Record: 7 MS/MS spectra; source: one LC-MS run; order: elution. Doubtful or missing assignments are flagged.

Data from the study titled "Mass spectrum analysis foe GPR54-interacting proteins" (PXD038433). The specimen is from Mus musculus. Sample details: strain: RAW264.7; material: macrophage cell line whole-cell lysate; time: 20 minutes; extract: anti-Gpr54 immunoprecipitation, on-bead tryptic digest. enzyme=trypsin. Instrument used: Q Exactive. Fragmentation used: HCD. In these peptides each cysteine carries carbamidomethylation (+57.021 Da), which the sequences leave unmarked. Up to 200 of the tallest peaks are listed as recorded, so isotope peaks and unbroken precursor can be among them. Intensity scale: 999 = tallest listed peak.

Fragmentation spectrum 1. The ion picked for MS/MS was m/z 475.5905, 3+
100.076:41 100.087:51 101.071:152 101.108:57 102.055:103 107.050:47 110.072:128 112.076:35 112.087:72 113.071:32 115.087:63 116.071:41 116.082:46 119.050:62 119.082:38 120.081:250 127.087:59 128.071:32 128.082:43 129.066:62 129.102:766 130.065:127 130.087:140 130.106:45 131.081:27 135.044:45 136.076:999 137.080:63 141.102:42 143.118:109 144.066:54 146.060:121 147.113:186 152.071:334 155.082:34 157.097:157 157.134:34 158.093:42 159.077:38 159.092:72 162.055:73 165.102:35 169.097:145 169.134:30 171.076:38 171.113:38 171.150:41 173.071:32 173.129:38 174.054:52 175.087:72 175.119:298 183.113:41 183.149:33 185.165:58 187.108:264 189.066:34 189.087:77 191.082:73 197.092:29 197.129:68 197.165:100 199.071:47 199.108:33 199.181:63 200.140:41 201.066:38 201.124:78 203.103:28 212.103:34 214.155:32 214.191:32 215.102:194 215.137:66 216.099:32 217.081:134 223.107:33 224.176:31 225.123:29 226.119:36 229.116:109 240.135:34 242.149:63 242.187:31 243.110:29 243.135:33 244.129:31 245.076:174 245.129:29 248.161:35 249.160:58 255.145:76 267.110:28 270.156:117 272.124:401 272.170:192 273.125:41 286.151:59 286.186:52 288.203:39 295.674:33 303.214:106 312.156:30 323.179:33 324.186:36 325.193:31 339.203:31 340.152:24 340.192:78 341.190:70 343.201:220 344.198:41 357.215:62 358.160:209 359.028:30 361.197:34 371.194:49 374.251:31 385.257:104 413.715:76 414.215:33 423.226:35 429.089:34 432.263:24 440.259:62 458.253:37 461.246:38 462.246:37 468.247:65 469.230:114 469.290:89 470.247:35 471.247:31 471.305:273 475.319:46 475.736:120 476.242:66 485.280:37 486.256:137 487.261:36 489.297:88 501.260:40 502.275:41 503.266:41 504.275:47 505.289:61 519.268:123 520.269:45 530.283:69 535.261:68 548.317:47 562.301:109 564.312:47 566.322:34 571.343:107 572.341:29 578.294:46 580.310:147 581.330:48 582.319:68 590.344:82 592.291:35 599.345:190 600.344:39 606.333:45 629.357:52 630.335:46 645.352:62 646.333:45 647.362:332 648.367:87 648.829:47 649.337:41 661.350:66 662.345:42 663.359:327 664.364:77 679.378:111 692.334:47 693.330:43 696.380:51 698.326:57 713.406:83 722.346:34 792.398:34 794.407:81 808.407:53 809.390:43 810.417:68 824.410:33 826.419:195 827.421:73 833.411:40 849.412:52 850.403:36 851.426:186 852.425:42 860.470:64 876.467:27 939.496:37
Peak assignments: 147.113 y1, 303.214 y2, 505.289 y3, 606.333 y4, 663.359 y5, 826.419 y6, 413.715 y6++, 592.291 y9++, 648.829 y10++, 242.187 b2, 357.215 b3, 486.256 b4, 599.345 b5, 129.102 y1-H2O, 130.087 y1-NH3, 286.186 y2-NH3, 645.352 y5-H2O, 646.333 y5-NH3, 323.179 y5-H2O++, 808.407 y6-H2O, 809.390 y6-NH3, 461.246 y7-H2O++, 224.176 b2-H2O, 339.203 b3-H2O, 468.247 b4-H2O, 469.230 b4-NH3, 581.330 b5-H2O, 582.319 b5-NH3, 101.108 a1, 214.191 a2, 571.343 a5, 340.152 int LDE-H2O, 358.160 int LDE, 471.247 int LDEL, 102.055 imm E, 112.087 imm R-NH3, 136.076 imm Y, 159.092 imm W, 130.106 y1-H2O iso1, 137.080 imm Y iso1, 414.215 y6++ iso1, 487.261 b4 iso1, 600.344 b5 iso1, 649.337 y10++ iso1, 664.364 y5 iso1, 827.421 y6 iso1
Match: KLDELYGTW(+15.99)RK
Chance of being right: 60%

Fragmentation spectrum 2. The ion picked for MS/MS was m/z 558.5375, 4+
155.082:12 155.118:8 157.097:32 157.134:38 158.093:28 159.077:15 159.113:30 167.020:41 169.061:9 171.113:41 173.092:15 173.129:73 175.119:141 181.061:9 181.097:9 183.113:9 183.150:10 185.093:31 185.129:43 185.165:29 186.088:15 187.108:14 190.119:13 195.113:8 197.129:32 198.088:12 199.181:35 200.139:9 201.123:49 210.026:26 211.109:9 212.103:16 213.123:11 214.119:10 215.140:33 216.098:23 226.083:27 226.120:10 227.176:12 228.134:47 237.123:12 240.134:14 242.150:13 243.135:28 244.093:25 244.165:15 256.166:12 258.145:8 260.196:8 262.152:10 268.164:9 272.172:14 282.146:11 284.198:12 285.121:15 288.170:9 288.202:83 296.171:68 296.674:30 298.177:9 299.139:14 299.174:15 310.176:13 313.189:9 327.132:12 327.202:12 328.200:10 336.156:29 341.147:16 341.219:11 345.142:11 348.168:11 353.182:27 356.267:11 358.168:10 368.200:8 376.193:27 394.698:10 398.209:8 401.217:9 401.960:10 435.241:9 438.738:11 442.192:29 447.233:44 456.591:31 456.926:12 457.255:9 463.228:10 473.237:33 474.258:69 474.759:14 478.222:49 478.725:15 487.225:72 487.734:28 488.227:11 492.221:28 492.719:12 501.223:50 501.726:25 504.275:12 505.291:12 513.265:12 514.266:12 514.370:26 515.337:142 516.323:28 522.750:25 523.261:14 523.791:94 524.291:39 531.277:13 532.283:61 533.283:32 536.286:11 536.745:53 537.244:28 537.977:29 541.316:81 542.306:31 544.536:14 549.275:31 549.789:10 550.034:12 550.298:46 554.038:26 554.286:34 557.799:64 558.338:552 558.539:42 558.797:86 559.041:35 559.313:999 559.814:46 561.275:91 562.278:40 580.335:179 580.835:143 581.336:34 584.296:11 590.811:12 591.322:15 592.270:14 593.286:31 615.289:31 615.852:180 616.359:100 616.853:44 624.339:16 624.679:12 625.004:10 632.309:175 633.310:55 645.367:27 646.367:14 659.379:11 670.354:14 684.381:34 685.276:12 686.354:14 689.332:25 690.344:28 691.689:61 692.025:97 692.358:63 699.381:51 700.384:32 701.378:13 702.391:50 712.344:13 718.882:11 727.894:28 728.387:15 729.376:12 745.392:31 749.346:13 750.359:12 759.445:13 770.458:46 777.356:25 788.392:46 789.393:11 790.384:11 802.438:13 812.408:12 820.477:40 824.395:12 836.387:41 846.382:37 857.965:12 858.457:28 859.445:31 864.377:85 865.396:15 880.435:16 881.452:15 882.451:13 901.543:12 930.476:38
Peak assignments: 175.119 y1, 272.172 y2, 435.241 y3, 296.171 y4++, 438.738 y7++, 474.258 y8++, 523.791 y9++, 580.335 y10++, 615.852 y11++, 684.381 y12++, 456.591 y12+++, 727.894 y13++, 857.965 y15++, 624.339 y16+++, 691.689 y18+++, 159.077 b2, 777.356 b7, 864.377 b8, 501.223 b9++, 536.745 b10++, 358.168 b10+++, 593.286 b11++, 686.354 b19+++, 158.093 y1-NH3, 689.332 y5-NH3, 401.217 y6-H2O++, 858.457 y7-H2O, 859.445 y7-NH3, 930.476 y8-NH3, 718.882 y13-H2O++, 299.139 b6-NH3++, 846.382 b8-H2O, 492.221 b9-H2O++, 836.387 a8, 554.038 prec-H2O++++, 554.286 prec-NH3++++, 558.539 prec++++, 228.134 int VAG, 242.150 int AGI, 284.198 int ALV, 341.219 int LVAG, 296.674 y4++ iso1, 456.926 y12+++ iso1, 474.759 y8++ iso1, 492.719 b9-H2O++ iso1, 501.726 b9++ iso1, 524.291 y9++ iso1, 537.244 b10++ iso1, 580.835 y10++ iso1, 581.336 y10++ iso2, 616.359 y11++ iso1, 624.679 y16+++ iso1, 692.025 y18+++ iso1, 692.358 y18+++ iso2
Match: GTSDRPYSHALVAGIDRYPR
Chance of being right: 99%
Formula: C97H151N31O30
Calculated mass: 2230.1243 Da
Mass error: -1.5 ppm
Matched intensity: 31%
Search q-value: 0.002

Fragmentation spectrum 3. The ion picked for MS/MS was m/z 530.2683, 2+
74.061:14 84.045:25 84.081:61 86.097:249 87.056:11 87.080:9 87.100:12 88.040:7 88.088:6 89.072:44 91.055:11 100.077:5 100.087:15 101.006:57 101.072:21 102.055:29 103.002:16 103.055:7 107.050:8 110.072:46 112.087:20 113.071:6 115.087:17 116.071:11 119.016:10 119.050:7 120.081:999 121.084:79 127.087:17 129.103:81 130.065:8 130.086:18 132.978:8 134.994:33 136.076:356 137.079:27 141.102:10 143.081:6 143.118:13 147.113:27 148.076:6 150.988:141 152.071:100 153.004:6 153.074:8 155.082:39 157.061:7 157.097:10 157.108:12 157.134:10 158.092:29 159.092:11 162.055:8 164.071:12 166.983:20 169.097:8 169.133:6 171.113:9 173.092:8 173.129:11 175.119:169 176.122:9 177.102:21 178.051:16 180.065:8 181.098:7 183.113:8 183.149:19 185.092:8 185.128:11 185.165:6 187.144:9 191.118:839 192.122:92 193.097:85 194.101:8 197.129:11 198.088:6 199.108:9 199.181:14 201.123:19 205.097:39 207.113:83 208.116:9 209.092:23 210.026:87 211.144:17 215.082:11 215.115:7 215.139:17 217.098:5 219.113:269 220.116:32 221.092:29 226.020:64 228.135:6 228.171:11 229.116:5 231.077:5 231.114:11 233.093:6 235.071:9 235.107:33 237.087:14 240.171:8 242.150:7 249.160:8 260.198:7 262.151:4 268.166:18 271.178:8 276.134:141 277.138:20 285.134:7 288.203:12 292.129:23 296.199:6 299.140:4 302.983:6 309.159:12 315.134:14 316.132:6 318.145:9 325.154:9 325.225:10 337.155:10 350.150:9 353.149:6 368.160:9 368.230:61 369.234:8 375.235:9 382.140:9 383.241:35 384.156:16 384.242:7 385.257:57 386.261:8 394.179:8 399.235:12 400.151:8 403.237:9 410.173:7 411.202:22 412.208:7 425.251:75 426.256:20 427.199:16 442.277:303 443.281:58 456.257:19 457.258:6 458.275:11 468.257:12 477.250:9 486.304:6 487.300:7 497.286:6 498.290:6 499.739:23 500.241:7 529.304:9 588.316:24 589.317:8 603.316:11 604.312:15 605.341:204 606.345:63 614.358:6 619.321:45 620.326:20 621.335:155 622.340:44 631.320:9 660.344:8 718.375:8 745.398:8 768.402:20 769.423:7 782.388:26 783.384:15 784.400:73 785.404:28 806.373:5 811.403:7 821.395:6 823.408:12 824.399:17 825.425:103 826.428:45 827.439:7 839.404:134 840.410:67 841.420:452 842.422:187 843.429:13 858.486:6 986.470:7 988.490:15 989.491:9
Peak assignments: -
Match: none found

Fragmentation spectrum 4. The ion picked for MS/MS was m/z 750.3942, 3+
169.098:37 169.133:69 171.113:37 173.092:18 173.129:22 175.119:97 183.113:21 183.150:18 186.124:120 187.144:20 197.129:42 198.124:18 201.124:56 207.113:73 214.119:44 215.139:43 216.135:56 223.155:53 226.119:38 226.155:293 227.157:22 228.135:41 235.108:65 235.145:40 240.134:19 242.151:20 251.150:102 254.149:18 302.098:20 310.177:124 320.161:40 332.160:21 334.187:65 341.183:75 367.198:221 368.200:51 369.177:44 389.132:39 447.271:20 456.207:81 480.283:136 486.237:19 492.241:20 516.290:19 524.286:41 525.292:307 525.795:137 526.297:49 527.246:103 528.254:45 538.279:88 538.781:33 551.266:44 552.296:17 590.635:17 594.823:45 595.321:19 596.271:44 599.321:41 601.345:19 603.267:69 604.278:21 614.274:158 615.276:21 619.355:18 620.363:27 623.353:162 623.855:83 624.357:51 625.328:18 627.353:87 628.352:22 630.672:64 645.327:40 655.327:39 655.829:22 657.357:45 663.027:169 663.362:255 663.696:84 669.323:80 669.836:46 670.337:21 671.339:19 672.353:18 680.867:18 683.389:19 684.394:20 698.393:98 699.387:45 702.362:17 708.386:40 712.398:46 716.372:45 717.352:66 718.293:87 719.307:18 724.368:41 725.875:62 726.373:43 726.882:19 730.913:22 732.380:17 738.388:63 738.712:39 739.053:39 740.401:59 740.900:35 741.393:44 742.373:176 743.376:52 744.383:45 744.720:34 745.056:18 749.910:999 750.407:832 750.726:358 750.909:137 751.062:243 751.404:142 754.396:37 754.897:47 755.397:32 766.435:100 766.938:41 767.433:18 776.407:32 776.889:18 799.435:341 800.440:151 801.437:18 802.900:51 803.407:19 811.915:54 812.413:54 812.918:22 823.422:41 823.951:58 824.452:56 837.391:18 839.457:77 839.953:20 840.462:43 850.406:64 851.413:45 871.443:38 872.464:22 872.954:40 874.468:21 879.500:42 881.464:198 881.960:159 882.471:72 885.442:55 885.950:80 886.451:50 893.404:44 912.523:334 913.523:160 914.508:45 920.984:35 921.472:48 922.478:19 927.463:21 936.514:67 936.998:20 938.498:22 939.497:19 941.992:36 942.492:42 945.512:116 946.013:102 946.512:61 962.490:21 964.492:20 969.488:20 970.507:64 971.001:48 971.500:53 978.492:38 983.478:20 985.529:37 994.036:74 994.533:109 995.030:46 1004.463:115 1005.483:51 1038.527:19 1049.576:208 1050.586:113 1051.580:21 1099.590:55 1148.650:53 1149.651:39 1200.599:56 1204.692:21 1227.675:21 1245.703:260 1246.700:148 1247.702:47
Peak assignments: 310.177 y2, 367.198 y3, 480.283 y4, 627.353 y5, 698.393 y6, 799.435 y7, 912.523 y8, 1049.576 y9, 525.292 y9++, 1148.650 y10, 1245.703 y11, 623.353 y11++, 730.913 y13++, 766.435 y14++, 823.951 y15++, 881.464 y16++, 945.512 y17++, 994.036 y18++, 663.027 y18+++, 1004.463 b9, 551.266 b10++, 1200.599 b11, 669.323 b12++, 725.875 b13++, 776.407 b14++, 811.915 b15++, 885.442 b16++, 941.992 b17++, 970.507 b18++, 341.183 y6-NH3++, 516.290 y9-H2O++, 1227.675 y11-H2O, 872.464 y16-H2O++, 872.954 y16-NH3++, 936.514 y17-H2O++, 936.998 y17-NH3++, 985.529 y18-NH3++, 717.352 b13-NH3++, 802.900 b15-H2O++, 235.108 a2, 332.160 a3, 169.133 int PV-CO, 171.113 int LG, 173.092 int TA, 187.144 int LT-CO, 197.129 int PV, 198.124 int SK-H2O, 215.139 int LT, 216.135 int SK, 223.155 int HL-CO, 226.155 int PK, 251.150 int HL, 302.098 int DDA, 320.161 int TAF, 334.187 int PVH, 389.132 int DDAS, 447.271 int PVHL, 456.207 int PKDD, 527.246 int PKDDA, 619.355 int PVHLTA, 227.157 int PK iso1, 368.200 y3 iso1, 525.795 y9++ iso1, 526.297 y9++ iso2, 528.254 int PKDDA iso1, 623.855 y11++ iso1, 624.357 y11++ iso2, 628.352 y5 iso1, 663.362 y18+++ iso1, 663.696 y18+++ iso2, 726.373 b13++ iso1, 766.938 y14++ iso1, 767.433 y14++ iso2, 800.440 y7 iso1, 801.437 y7 iso2, 803.407 b15-H2O++ iso1, 812.413 b15++ iso1, 812.918 b15++ iso2, 824.452 y15++ iso1, 881.960 y16++ iso1, 885.950 b16++ iso1, 886.451 b16++ iso2, 913.523 y8 iso1, 942.492 b17++ iso1, 946.013 y17++ iso1, 946.512 y17++ iso2, 971.001 b18++ iso1, 971.500 b18++ iso2, 994.533 y18++ iso1, 995.030 y18++ iso2, 1050.586 y9 iso1, 1149.651 y10 iso1, 1246.700 y11 iso1, 1247.702 y11 iso2
Match: (+27.99)-SFPKDDASKPVHLTAFLGYK
Chance of being right: 25%
Runners-up: SFPK(+27.99)DDASKPVHLTAFLGYK - 15%; S(+27.99)FPKDDASKPVHLTAFLGYK - 15%

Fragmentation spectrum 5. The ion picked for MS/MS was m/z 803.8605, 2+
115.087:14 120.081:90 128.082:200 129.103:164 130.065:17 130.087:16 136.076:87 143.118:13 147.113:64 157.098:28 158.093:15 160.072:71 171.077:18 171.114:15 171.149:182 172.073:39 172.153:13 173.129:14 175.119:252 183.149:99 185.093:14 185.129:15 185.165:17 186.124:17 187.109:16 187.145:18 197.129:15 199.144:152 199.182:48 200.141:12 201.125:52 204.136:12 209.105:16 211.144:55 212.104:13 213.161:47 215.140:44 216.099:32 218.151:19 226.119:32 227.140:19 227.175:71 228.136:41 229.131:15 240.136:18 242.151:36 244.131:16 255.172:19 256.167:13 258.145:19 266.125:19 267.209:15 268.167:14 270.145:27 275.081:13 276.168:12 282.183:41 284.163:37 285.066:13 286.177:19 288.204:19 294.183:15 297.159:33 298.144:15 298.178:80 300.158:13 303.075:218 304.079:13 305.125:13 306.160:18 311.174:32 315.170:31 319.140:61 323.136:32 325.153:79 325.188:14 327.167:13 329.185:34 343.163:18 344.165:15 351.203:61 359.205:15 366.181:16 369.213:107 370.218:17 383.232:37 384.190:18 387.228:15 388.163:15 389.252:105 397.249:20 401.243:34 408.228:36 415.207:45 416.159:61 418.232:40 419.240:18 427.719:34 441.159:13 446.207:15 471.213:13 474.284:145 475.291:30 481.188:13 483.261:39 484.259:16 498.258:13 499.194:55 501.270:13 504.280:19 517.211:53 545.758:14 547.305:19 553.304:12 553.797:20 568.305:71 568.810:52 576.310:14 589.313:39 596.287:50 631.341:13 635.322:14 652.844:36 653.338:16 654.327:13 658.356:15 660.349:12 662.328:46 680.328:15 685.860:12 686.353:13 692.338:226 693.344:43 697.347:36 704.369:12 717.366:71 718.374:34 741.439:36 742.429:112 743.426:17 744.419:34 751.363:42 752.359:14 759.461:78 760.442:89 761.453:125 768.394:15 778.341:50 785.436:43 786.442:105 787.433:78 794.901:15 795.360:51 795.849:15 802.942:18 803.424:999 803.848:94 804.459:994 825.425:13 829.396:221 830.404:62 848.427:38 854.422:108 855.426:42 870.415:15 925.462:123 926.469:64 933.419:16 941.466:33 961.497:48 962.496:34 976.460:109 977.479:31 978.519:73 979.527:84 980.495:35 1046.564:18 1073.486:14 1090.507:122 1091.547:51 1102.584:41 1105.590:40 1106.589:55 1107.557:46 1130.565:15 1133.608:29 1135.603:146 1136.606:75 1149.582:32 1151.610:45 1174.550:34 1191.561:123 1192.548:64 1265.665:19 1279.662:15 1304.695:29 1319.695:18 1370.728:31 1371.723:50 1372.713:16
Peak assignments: 175.119 y1, 276.168 y2, 389.252 y3, 504.280 y4, 635.322 y5, 692.338 y6, 829.396 y7, 415.207 y7++, 976.460 y8, 1090.507 y9, 545.758 y9++, 1191.561 y10, 596.287 y10++, 303.075 b2, 416.159 b3, 517.211 b4, 158.093 y1-NH3, 1073.486 y9-NH3, 1174.550 y10-NH3, 285.066 b2-H2O, 499.194 b4-H2O, 275.081 a2, 388.163 a3, 795.360 prec-NH3++, 120.081 imm F, 304.079 b2 iso1, 693.344 y6 iso1, 830.404 y7 iso1
Match: (+27.99)-NCLTNFHGMDLTR
Chance of being right: 90%
Formula: C66H103N21O22S2
Calculated mass: 1605.7028 Da
Mass error: +2.3 ppm
Matched intensity: 19%
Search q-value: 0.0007

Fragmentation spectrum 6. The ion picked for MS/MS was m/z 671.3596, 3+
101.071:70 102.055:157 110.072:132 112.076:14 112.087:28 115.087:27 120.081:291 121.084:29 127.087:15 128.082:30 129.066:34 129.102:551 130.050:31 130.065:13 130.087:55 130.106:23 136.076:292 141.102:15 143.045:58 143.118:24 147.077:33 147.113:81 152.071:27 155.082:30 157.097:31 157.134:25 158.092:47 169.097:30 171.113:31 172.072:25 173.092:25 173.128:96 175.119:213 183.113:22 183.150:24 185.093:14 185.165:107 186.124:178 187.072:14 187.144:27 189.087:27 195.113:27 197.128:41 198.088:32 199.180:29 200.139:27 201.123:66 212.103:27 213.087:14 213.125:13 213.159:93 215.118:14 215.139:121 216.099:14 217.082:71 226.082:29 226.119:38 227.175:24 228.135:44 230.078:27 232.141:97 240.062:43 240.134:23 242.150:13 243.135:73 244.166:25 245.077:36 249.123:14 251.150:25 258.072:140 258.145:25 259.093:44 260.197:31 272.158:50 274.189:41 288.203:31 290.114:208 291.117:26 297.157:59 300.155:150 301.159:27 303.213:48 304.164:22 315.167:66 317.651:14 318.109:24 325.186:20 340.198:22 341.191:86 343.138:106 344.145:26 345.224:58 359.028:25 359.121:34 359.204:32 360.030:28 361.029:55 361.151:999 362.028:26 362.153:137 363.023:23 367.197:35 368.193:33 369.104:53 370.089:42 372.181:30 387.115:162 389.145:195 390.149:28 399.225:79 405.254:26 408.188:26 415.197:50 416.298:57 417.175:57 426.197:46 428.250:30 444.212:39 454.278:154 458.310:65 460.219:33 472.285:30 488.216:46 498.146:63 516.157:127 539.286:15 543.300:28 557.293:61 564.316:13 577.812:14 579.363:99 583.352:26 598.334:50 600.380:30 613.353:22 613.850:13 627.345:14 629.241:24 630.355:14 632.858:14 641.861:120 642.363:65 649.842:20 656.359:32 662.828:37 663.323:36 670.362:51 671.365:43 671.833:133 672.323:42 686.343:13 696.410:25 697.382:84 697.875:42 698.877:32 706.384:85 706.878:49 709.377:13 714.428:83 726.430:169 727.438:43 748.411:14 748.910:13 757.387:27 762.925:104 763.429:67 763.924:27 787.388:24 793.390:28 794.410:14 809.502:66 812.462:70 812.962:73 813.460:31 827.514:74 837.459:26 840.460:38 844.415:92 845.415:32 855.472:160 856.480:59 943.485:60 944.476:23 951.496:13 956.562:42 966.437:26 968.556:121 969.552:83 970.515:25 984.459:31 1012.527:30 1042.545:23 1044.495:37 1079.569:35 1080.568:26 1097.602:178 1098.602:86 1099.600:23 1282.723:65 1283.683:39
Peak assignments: 147.113 y1, 303.213 y2, 416.298 y3, 579.363 y4, 726.430 y5, 855.472 y6, 968.556 y7, 1097.602 y8, 613.353 y9++, 1282.723 y10, 641.861 y10++, 706.384 y11++, 762.925 y12++, 812.462 y13++, 226.082 b3, 389.145 b4, 488.216 b5, 1044.495 b10, 129.102 y1-H2O, 130.087 y1-NH3, 200.139 y3-NH3++, 837.459 y6-H2O, 632.858 y10-H2O++, 697.382 y11-H2O++, 198.088 a3, 361.151 a4, 460.219 a5, 297.157 int EGK-H2O, 300.155 int LEG, 315.167 int EGK, 318.109 int D(-18.01)GY, 399.225 int VLEG, 417.175 int D(-18.01)GYV, 428.250 int LEGK, 444.212 int EGKE, 102.055 imm E, 112.087 imm R-NH3, 120.081 imm F, 136.076 imm Y, 121.084 imm F iso1, 301.159 int LEG iso1, 362.153 a4 iso1, 390.149 b4 iso1, 613.850 y9++ iso1, 642.363 y10++ iso1, 727.438 y5 iso1, 763.429 y12++ iso1, 763.924 y12++ iso2, 812.962 y13++ iso1, 813.460 y13++ iso2, 856.480 y6 iso1, 969.552 y7 iso1, 1098.602 y8 iso1, 1099.600 y8 iso2
Match: AD(-18.01)GYVLEGKELEFYLRK
Chance of being right: 85%
Formula: C94H142N22O27
Calculated mass: 2011.0415 Da
Mass error: +7.7 ppm
Matched intensity: 47%
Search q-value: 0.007

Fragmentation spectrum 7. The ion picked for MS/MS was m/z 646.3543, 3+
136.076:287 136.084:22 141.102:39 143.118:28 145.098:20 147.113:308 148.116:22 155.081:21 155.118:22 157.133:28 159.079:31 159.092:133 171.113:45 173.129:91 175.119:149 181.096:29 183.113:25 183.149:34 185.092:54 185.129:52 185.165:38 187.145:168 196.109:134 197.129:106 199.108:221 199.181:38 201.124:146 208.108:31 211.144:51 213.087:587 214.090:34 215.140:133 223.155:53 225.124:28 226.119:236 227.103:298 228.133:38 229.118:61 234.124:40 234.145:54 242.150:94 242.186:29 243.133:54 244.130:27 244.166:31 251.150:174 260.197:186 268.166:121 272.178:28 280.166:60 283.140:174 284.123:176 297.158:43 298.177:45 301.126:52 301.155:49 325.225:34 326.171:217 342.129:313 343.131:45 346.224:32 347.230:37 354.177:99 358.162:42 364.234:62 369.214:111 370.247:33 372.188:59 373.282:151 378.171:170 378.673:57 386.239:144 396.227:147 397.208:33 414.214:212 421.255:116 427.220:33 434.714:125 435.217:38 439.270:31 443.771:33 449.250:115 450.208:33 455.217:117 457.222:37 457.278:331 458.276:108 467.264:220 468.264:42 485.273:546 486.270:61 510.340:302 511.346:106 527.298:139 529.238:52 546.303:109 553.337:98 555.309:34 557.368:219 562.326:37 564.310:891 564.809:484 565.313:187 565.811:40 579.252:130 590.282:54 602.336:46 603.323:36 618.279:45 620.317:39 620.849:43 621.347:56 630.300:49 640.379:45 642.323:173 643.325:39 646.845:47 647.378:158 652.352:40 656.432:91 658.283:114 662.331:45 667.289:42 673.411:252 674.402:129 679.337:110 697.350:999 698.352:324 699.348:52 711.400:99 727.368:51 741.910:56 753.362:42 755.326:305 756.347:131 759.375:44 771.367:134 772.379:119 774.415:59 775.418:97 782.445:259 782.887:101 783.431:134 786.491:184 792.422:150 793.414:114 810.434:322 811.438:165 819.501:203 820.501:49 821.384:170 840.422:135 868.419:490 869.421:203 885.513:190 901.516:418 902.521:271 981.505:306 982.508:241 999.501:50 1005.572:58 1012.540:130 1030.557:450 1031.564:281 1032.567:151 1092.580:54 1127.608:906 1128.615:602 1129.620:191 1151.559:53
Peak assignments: 147.113 y1, 260.197 y2, 373.282 y3, 187.145 y3++, 510.340 y4, 786.491 y6, 901.516 y7, 1030.557 y8, 1127.608 y9, 564.310 y9++, 620.849 y10++, 546.303 y14+++, 565.313 y15+++, 244.130 b2, 301.155 b3, 485.273 b5, 697.350 b7, 810.434 b8, 1151.559 b11, 782.887 b14++, 242.186 y2-H2O, 1012.540 y8-H2O, 555.309 y9-H2O++, 226.119 b2-H2O, 227.103 b2-NH3, 283.140 b3-H2O, 284.123 b3-NH3, 396.227 b4-H2O, 397.208 b4-NH3, 199.108 b4-NH3++, 467.264 b5-H2O, 679.337 b7-H2O, 792.422 b8-H2O, 793.414 b8-NH3, 457.278 a5, 782.445 a8, 143.118 int GL-CO, 157.133 int LA-CO, 171.113 int GL, 183.149 int LP-CO, 185.092 int PD-CO, 185.129 int LA, 201.124 int DL-CO, 211.144 int LP, 213.087 int PD, 223.155 int HL-CO, 229.118 int DL, 242.150 int GLA, 251.150 int HL, 326.171 int PDL, 342.129 int PED, 358.162 int EDL, 364.234 int HLI, 370.247 int KGLA, 414.214 int LYH, 455.217 int DLPE, 527.298 int LYHL, 529.238 int DLYH, 618.279 int PEDLY, 136.076 imm Y, 148.116 y1 iso1, 214.090 int PD iso1, 343.131 int PED iso1, 468.264 b5-H2O iso1, 511.346 y4 iso1, 564.809 y9++ iso1, 621.347 y10++ iso1, 698.352 b7 iso1, 811.438 b8 iso1, 902.521 y7 iso1, 1031.564 y8 iso1, 1032.567 y8 iso2, 1128.615 y9 iso1, 1129.620 y9 iso2
Match: (+27.99)-SKGLAPDLPEDLYHLIK
Chance of being right: 85%
Formula: C89H141N21O27
Calculated mass: 1936.0306 Da
Mass error: +5.4 ppm
Matched intensity: 63%
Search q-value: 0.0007